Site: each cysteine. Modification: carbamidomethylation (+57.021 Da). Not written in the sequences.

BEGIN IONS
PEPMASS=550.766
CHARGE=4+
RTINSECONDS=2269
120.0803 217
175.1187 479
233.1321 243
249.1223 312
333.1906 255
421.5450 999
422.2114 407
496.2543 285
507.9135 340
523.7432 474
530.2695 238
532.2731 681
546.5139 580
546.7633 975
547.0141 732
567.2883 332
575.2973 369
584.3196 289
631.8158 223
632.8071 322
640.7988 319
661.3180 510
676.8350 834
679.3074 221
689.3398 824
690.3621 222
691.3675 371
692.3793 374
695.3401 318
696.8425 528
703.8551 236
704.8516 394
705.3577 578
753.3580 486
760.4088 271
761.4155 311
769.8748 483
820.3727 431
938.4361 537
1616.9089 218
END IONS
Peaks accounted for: 175.1187 (y1), 532.2731 (y4), 661.3180 (y5), 631.8158 (y10^2+), 421.5450 (y10^3+), 753.3580 (y12^2+), 496.2543 (b4), 567.2883 (b5), 695.3401 (b6), 938.4361 (b8), 640.7988 (b11^2+), 704.8516 (b12^2+), 546.5139 (parent-17^4+), 546.7633 (parent-17^4+ isotope), 547.0141 (parent-17^4+ 2nd isotope), 705.3577 (b12^2+ isotope)
Sequence: [Gln->pyro-Glu]-QLRDAQQDARDKMEDIER (0.99)
Modifications: cyclisation to pyroglutamate on the N-terminus | Calculated monoisotopic mass: 2199.0338 Da | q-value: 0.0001 | From protein: Structural maintenance of chromosomes protein 3 (SMC3, Q9UQE7) | Neutral mass: 2199.035 Da

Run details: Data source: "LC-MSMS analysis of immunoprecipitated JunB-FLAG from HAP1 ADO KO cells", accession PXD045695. The material is from Homo sapiens. Sample conditions: strain: HAP1; material: cells; genotype: ADO knockout, transfected with JUNB-FLAG plasmid; health: chronic myelogenous leukemia derived cell line; treatment: non-targeting control siRNA; dose: 25 nM siRNA; medium: IMDM; extract: JUNB-FLAG immunoprecipitation (Flag-Trap), Arg-C digest. The mass spectrometer used was Orbitrap Eclipse, with HCD as the fragmentation method.